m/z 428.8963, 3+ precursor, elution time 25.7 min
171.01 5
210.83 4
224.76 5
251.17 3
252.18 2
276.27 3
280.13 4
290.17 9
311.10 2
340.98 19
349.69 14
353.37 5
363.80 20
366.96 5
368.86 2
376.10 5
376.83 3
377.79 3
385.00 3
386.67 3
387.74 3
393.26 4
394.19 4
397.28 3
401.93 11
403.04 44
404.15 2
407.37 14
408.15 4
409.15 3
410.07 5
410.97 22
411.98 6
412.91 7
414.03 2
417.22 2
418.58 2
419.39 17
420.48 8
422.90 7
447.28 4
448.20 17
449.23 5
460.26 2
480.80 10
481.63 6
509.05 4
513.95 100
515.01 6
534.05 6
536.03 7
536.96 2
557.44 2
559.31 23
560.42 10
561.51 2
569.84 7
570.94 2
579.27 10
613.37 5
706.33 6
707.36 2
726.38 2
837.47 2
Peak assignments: 559.31 = y5, 706.33 = y6 +F, 837.47 = y7 +M, 419.39 = y7^2, 311.10 = b3 +RPG, 448.20 = b4 +H, 579.27 = b5 +M, 290.17 = b5^2, 726.38 = b6 +F, 363.80 = b6^2, 403.04 = b7-H2O^2, 449.23 = b4 iso1, 560.42 = y5 iso1, 707.36 = y6 iso1
Match: RPGHMFPLMAK
Chance of being right: 99%
Formula: C58H93N17O12S2
Mass error: +3.1 ppm
Intensity explained: 32%
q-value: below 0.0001
Taxon: Eubacterium limosum
Measured neutral mass: 1283.667 Da
Residues the ladder does not order: R1-G3, P7-K11

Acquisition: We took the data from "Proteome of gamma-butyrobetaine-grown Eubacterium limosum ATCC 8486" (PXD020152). Species sampled: Eubacterium limosum. Sample conditions: strain: ATCC 8486; genome: CP019962.1; material: cells; treatment: gamma-butyrobetaine as growth substrate; dose: 50 mM; medium: defined anaerobic low salt medium. Digest: trypsin. Instrument used: Orbitrap Fusion. Fragment tolerance: 0.5 m/z.